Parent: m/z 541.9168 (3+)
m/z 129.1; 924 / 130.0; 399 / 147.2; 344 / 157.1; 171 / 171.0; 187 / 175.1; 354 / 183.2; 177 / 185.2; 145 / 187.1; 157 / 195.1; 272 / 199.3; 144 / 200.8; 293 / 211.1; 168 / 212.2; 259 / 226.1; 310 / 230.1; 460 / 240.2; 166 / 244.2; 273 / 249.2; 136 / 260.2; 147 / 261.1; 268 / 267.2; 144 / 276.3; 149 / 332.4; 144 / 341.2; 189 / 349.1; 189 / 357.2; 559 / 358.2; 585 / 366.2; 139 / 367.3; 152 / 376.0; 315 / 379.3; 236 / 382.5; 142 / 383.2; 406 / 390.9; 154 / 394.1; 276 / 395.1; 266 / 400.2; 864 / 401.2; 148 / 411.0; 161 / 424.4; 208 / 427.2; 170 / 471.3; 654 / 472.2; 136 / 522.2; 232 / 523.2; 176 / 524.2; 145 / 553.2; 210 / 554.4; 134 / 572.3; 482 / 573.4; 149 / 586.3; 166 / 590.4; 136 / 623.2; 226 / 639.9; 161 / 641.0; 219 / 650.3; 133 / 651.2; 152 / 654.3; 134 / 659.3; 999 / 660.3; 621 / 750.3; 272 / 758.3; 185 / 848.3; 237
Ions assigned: y1 +R at 175.1, y3 +PQ at 400.2, y4 +A at 471.3, y5 +T at 572.3, y6 +S at 659.3, y7 +V at 758.3, b4 at 522.2, b5 +Q at 650.3, y1-H2O at 157.1, y3-NH3 at 383.2, b6-H3PO4++ at 341.2, b7-H2O at 848.3, y3 isotope at 401.2, y4 isotope at 472.2, y5 isotope at 573.4
Putative peptide: KS(+79.97)PEQESVSTAPQR, fairly confident
Monoisotopic mass: 1622.7301 Da
Error: -1.0 ppm
Intensity explained: 31%
Bonds covered: 8 of 13
From protein: Spartin (Spart, Q8R1X6)

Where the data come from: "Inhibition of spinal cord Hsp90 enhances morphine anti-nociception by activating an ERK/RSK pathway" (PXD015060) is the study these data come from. Sample species: Mus musculus. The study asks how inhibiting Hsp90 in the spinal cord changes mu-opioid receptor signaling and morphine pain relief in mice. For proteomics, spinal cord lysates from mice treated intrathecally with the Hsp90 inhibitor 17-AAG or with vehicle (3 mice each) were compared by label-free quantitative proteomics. Data were collected on Orbitrap Fusion Lumos. Low-resolution MS/MS; allow 0.5 m/z on fragment masses.